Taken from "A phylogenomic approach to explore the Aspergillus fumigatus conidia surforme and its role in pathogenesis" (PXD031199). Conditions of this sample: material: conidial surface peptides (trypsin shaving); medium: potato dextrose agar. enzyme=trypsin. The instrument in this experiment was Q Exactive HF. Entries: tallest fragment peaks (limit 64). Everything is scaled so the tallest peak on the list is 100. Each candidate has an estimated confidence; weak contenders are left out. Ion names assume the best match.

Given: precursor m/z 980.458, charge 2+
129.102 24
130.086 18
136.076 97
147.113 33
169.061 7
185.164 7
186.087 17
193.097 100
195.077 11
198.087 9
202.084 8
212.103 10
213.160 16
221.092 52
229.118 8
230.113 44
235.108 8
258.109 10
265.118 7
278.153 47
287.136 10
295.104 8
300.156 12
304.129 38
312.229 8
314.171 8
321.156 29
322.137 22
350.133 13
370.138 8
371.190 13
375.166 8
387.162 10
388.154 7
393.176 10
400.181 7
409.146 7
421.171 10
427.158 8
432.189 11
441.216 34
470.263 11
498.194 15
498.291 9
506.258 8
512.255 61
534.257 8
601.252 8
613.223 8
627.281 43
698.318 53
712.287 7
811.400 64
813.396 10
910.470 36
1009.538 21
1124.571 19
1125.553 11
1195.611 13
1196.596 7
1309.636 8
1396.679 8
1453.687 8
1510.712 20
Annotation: y1 147.113, y2 278.153, y3 441.216, y4 512.255, y5 627.281, y6 698.318, y7 811.400, y8 910.470, y9 1009.538, y10 1124.571, y11 1195.611, y12 1309.636, y13 1396.679, y14 1453.687, y15 1510.712, b2 221.092, b3 322.137, y1-18 129.102, y1-17 130.086, b3-18 304.129, b4-18 432.189, a2 193.097, internal VL-28 185.164, internal QG 186.087, internal TQ-18 212.103, internal VL 213.160, internal TQ 230.113, internal AY 235.108, internal ADA 258.109, internal YT 265.118, internal TQG 287.136, internal LAD 300.156, internal VVL 312.229, internal DVV 314.171, internal DAY 350.133, internal LADA 371.190, internal YTQ-18 375.166, internal YTQ 393.176, internal NADV 400.181, internal ADAY 421.171, imm(Y) 136.076
Proposed peptide: GYTQGGSNADVVLADAYMK 99%
PTMs: none
Molecular formula: C84H130N22O30S
Monoisotopic mass: 1958.9044 Da
Matched intensity: 83%
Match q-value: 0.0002
Protein match: Alpha-1,2-mannosidase family protein, putative (NFIA_014850, A1D300)
Precursor neutral mass: 1958.901 Da
Residues the ladder does not order: G1-Y2